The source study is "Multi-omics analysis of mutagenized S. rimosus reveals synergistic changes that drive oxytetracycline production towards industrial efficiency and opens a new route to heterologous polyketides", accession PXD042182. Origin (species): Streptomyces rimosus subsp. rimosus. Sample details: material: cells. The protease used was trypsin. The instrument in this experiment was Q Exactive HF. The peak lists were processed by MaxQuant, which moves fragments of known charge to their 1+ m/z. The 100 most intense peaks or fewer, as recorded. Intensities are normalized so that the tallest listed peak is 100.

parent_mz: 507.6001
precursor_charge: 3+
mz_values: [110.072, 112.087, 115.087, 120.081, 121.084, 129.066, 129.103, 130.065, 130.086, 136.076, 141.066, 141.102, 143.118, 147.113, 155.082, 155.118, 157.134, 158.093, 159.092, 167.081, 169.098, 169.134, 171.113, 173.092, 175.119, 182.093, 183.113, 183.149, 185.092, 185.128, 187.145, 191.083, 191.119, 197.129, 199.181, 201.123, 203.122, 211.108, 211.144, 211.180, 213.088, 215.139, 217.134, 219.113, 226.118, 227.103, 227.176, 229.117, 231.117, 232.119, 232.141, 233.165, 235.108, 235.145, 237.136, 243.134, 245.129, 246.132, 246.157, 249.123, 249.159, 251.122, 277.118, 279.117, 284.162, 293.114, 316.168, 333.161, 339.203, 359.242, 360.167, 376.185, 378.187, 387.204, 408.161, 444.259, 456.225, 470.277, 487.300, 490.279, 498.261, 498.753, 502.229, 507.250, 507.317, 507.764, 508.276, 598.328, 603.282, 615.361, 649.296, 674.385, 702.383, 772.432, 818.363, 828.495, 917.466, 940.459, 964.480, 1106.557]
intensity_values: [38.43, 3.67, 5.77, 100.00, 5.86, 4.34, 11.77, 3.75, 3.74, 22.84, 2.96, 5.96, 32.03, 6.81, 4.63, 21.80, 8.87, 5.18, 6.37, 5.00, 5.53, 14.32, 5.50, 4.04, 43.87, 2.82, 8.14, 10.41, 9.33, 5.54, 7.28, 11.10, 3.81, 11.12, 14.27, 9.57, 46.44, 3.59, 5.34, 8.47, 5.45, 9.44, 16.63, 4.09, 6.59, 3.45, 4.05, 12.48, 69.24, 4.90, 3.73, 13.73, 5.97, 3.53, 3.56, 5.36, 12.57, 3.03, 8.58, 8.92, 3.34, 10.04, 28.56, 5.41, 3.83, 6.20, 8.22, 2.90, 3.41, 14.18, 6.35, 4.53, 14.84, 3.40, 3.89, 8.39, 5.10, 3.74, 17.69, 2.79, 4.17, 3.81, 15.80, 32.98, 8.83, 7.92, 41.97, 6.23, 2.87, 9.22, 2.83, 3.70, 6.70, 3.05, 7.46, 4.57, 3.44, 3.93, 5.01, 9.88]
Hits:
  GIPFAADFSQQIAR | 99%
Theoretical neutral mass: 1519.7783 Da
Mass error: +0.1 ppm
Share of listed intensity explained: 29%
Bond coverage: 9 of 13
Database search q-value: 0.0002
Species: Streptomyces rimosus
Order taken from the database: G1-I2, P3-F4, D7-F8
Labelled peaks: 175.119 -> y1 | 246.157 -> y2 | 359.242 -> y3 | 487.300 -> y4 | 615.361 -> y5 | 702.383 -> y6 | 964.480 -> y8 | 1106.557 -> y10 | 171.113 -> b2 | 158.093 -> y1-NH3 | 470.277 -> y4-NH3 | 598.328 -> y5-NH3 | 143.118 -> a2 | 316.168 -> int. PFA | 387.204 -> int. PFAA | 502.229 -> int. PFAAD | 649.296 -> int. PFAADF | 112.087 -> imm. R-NH3 | 120.081 -> imm. F | 121.084 -> imm. F isotope